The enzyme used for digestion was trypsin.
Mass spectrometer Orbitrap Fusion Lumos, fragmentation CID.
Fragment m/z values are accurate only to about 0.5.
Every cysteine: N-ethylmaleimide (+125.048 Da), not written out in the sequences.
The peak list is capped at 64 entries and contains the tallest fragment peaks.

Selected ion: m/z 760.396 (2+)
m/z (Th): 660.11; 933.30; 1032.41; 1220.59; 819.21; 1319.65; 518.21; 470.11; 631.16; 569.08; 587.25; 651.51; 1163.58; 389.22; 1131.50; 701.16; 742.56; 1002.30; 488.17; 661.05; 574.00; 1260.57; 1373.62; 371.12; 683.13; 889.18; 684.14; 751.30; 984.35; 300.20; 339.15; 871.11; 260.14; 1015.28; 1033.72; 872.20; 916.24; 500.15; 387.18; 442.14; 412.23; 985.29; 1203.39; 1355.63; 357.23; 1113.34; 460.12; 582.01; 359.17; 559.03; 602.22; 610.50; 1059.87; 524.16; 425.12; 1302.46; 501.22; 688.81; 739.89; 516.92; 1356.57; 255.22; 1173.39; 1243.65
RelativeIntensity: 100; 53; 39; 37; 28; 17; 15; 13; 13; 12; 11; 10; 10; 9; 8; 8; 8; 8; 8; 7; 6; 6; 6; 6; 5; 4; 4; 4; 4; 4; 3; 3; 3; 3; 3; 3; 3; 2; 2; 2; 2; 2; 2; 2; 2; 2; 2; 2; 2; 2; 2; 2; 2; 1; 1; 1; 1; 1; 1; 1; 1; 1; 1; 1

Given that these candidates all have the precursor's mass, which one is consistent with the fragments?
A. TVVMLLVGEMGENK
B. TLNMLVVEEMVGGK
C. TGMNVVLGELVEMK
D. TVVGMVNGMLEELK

It is D, TVVGMVNGMLEELK. For the b and y ions, the match counts are 6 for A, 3 for B, 5 for C and 24 for D.

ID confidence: 99%
Fragment ions: y(12)(2+) 660.11, y(8) 933.30, y(9) 1032.41, y(11) 1220.59, y(7) 819.21, y(12) 1319.65, y(4) 518.21, b(5)-18 470.11, y(5) 631.16, b(6) 587.25, y(12)-18(2+) 651.51, y(10) 1163.58, y(3) 389.22, b(11) 1131.50, b(7) 701.16, b(10) 1002.30, b(5) 488.17, b(12) 1260.57, b(13) 1373.62, y(3)-18 371.12, precursor-18(2+) 751.30, b(10)-18 984.35, b(3) 300.20, b(4)-18 339.15, y(2) 260.14, y(4)-18 500.15, b(10)-18 M+1 985.29, b(13)-18 1355.63, b(4) 357.23